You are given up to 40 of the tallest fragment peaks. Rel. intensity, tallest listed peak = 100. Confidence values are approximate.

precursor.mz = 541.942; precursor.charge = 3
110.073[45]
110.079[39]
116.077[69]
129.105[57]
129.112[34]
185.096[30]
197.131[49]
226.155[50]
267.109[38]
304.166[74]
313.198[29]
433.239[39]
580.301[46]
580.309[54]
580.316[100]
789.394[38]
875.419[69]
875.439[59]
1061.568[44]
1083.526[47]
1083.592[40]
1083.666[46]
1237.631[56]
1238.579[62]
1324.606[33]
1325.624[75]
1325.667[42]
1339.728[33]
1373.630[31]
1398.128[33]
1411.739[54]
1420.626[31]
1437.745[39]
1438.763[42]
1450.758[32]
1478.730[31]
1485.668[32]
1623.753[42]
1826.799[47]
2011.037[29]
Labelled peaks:
129.11: immonium R
304.17: y2
875.42: y7
1237.63: y10
1437.75: y12
Proposed peptide: ADLSSFKSQELNER
How sure: 80%
Other contenders: anything else, probability 20%

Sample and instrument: The biological material was derived from Homo sapiens. Conditions of this sample: run type: fraction series; strain: IHW09100; material: HLA-homozygous B lymphoblastoid cells; medium: RPMI with 15% fetal bovine serum and sodium pyruvate; extract: HLA-DQ-bound peptides (SPVL3 antibody affinity eluate); fraction: RP-HPLC fraction 18. Digestion enzyme: none used. MS/MS acquired on TripleTOF 5600.